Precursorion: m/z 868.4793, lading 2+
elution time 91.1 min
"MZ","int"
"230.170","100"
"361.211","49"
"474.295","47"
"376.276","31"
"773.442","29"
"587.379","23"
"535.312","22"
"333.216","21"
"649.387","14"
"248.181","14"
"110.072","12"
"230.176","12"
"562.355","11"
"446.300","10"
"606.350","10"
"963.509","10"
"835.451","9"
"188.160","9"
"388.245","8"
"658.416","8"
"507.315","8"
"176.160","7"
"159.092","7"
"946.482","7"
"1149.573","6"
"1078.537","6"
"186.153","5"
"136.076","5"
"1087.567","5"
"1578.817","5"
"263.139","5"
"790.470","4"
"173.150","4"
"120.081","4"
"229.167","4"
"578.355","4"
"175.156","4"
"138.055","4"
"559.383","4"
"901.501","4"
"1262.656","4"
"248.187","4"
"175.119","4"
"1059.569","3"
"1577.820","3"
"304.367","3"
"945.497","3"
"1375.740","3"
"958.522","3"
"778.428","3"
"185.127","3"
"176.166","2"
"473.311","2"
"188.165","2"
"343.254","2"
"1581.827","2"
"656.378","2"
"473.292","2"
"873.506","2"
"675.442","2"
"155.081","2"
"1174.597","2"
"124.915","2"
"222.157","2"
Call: [TMT6plex]-MLLADQGQ[Deamidated]SWK[TMT6plex]
Assignment confidence: very high
Modified residues: a TMT 6/10/11-plex tag on the N-terminus, deamidation on Q8 and a TMT 6/10/11-plex tag on K11; Calculated mass: 1734.9380 Da; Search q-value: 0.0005; Species: Homo sapiens; Order not fixed by the main ion series: none
Matched peaks:
imm. W	159.092
int LA	185.127
intact tag	230.170
a1	333.216
b1	361.211
y1	376.276
a2	446.300
b2	474.295
a3	559.383
y2	562.355
b3	587.379
y3	649.387
b4	658.416
b5	773.442
y4	778.428
y5	835.451
a6	873.506
b6	901.501
y6-H2O	945.497
y6-NH3	946.482
b7	958.522
y6	963.509
a8	1059.569
y7	1078.537
b8	1087.567
y8	1149.573
b9	1174.597
y9	1262.656
y10	1375.740

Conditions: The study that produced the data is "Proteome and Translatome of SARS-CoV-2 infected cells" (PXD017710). The sample was prepared from Homo sapiens. Recorded for this sample: run type: fraction series; material: cells; fraction: 6. Proteins were digested with trypsin. Precursors were fragmented using HCD; instrument: Q Exactive HF.